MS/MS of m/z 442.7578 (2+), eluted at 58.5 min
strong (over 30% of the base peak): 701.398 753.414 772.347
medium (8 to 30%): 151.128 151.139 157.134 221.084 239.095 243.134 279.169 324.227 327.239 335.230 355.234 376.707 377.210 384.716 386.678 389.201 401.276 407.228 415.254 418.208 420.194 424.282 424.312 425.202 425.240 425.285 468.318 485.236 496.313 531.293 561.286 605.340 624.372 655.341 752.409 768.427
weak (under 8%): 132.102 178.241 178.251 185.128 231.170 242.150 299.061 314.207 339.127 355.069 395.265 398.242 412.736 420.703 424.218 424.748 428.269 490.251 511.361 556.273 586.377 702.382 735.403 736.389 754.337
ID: LPIATQEL [secure]
Modifications: none
Chemical formula: C40H69N9O13
Calculated monoisotopic mass: 883.5015 Da
Precursor error: -0.5 ppm
Share of listed intensity explained: 26%
Bond coverage: 5 of 7
Protein: Extended synaptotagmin-2 (ESYT2, A0FGR8)
Residues: 762-769
Taxon: Homo sapiens
Measured neutral mass: 883.501 Da
Stretches of unproven order: L1-I3
Assignments:
  132.102 y1 +L
  389.201 y3 +QE
  490.251 y4 +T
  561.286 y5 +A
  324.227 b3 +LPI
  395.265 b4 +A
  496.313 b5 +T
  624.372 b6 +Q
  753.414 b7 +E
  243.134 y2-H2O
  735.403 b7-H2O
  736.389 b7-NH3
  468.318 a5

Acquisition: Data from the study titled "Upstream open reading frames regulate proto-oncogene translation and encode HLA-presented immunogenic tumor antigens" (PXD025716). The sample is from Homo sapiens. Experimental condition: material: CD34-enriched hematopoietic progenitor cells from mobilized blood; clinical group: benign (no hematological malignancy); extract: HLA class I peptides (W6/32 immunoaffinity); method: nano-LC-MS/MS, Orbitrap Fusion Lumos, CID, positive. The peptides under study were measured in the absence of a protease digestion step. Peptide fragmentation: CID.